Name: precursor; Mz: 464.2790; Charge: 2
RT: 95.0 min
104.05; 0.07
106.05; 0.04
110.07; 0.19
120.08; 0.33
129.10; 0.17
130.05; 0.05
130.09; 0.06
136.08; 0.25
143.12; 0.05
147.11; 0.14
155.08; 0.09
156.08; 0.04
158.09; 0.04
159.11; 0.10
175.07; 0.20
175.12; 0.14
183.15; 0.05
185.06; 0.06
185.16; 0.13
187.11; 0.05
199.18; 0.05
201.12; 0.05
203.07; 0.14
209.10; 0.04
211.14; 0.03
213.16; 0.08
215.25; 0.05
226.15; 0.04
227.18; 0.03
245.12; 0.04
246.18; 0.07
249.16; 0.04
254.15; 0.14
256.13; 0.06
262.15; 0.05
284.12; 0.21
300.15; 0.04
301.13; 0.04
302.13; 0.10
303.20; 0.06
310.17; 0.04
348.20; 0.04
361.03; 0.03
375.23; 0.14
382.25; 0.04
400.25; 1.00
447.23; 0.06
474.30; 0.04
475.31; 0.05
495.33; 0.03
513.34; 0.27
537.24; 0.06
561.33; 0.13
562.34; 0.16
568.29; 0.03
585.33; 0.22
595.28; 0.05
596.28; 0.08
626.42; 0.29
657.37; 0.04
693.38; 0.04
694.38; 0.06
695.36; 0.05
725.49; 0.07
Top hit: DSVLIPGVK 99%
PTMs: none
Calculated monoisotopic mass: 926.5437 Da
Mass error: -0.3 ppm
Backbone bonds with an ion: 7 of 8
Measured neutral mass: 926.543 Da
Order not shown by the fragments: D1-S2
Identified fragments:
129.10	y1-H2O
130.09	y1-NH3
147.11	y1
155.08	internal PG
159.11	internal SV-CO
175.07	a2
183.15	internal IP-CO
185.06	b2-H2O
185.16	internal VL-CO
187.11	internal SV
199.18	internal LI-CO
203.07	b2
211.14	internal IP
213.16	internal VL
227.18	internal LI
246.18	y2
254.15	internal PGV
284.12	b3-H2O
302.13	b3
303.20	y3
382.25	y4-H2O
400.25	y4
513.34	y5
626.42	y6
725.49	y7

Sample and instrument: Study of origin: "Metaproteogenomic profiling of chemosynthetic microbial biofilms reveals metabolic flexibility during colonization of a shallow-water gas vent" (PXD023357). Conditions of this sample: organism: microbial mat metagenome (Epsilon- and Gammaproteobacteria); material: filamentous microbial biofilm; setting: shallow-water marine gas vent, about 3 m depth; extract: total protein, Laemmli buffer and urea, in-gel trypsin digest; method: label-free nanoLC-MS/MS, C18, Q Exactive HF, data-dependent acquisition. Digestion enzyme: trypsin.